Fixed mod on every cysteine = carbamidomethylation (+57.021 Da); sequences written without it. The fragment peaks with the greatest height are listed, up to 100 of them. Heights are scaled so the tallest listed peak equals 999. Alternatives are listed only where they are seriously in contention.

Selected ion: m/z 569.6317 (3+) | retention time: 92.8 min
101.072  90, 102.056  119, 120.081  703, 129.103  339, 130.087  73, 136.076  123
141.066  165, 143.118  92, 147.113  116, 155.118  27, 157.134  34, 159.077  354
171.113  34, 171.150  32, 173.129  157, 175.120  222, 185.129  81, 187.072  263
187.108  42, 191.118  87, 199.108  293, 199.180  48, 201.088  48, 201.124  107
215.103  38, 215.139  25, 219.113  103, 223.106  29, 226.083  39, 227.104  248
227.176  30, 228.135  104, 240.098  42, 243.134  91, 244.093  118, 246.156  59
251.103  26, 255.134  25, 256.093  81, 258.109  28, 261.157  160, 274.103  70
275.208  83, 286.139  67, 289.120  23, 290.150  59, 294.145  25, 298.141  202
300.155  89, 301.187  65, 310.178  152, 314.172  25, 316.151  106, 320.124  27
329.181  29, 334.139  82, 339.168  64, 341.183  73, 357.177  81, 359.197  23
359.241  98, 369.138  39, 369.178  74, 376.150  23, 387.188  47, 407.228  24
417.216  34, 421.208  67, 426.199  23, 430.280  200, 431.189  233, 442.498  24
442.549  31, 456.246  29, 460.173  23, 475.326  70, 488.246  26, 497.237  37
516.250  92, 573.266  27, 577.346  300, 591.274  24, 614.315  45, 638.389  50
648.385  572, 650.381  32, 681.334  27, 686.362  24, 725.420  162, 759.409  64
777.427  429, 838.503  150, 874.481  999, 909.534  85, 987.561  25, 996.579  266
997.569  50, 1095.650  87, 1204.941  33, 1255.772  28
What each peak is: 175.12 y1 +R; 246.16 y2 +A; 359.24 y3 +L; 430.28 y4 +A; 577.35 y5 +F; 648.39 y6 +A; 777.43 y7 +E; 874.48 y8 +P; 987.56 y9 +I; 187.07 b2 +GE; 274.10 b3 +S; 387.19 b4 +L; 759.41 y7-18; 256.09 b3-18; 369.18 b4-18; 159.08 a2; 157.13 internal AL-28; 173.13 internal SL-28; 185.13 internal AL; 191.12 internal AF-28; 199.11 internal PE-28; 201.09 internal EA; 201.12 internal SL; 219.11 internal AF; 227.10 internal PE; 290.15 internal AFA; 298.14 internal PEA; 300.16 internal LDA; 316.15 internal SLD; 334.14 internal DAF; 516.25 internal PEAFA; 102.06 imm(E); 120.08 imm(F)
Peptide candidates:
1. GESLDAFIPEAFALAR | near certain
Molecular formula: C78H119N19O24
Mass error: +3.4 ppm
Bond coverage: 12 of 15
Observed mass: 1705.873 Da
Order not shown by the fragments: G1-E2, D5-F7

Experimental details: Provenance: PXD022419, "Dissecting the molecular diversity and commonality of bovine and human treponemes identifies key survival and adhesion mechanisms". Conditions of this sample: organism: Treponema sp. T19; material: cell pellet. Enzyme used for proteolysis: trypsin. Data were collected on Q Exactive.